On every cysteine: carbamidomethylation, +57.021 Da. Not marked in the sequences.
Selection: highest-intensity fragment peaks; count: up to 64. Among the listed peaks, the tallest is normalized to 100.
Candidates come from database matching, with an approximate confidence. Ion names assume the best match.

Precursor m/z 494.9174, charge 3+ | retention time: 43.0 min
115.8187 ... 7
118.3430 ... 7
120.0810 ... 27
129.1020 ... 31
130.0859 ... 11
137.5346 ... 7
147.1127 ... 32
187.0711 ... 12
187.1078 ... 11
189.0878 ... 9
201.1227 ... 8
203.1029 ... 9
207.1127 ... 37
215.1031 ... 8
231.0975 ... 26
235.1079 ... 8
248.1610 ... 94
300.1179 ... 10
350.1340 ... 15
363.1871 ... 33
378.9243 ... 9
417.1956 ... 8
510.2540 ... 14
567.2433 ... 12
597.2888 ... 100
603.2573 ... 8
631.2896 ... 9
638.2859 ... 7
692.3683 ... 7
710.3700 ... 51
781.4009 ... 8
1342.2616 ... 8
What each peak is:
147.1127	y1
248.1610	y2
363.1871	y3
510.2540	y4
597.2888	y5
710.3700	y6
781.4009	y7
187.1078	b2
417.1956	b4
631.2896	b6
129.1020	y1-H2O
130.0859	y1-NH3
692.3683	y6-H2O
187.0711	int. DA
189.0878	int. ST
201.1227	int. LS
203.1029	int. TE-CO
207.1127	int. SF-CO
215.1031	int. VD
231.0975	int. TE
235.1079	int. SF
350.1340	int. SFD
120.0810	immonium F
Interpretation: VSTEVDAALSFDTK (high)
Mods: none
Monoisotopic mass: 1481.7250 Da
Bond coverage: 10 of 13
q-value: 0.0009
From protein: Transaldolase (SMACR_05032, A0A8S9A325)
Protein positions: 94-107
Taxon: Sordaria macrospora
Precursor neutral mass: 1481.730 Da
Residues whose order the peaks leave open: V1-S2, T3-E4, V5-D6

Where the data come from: Sample from Sordaria macrospora. The sample: genotype: wild type; medium: SWG medium. The protease used was trypsin. The measurements used Q Exactive HF as the mass spectrometer and HCD for fragmentation.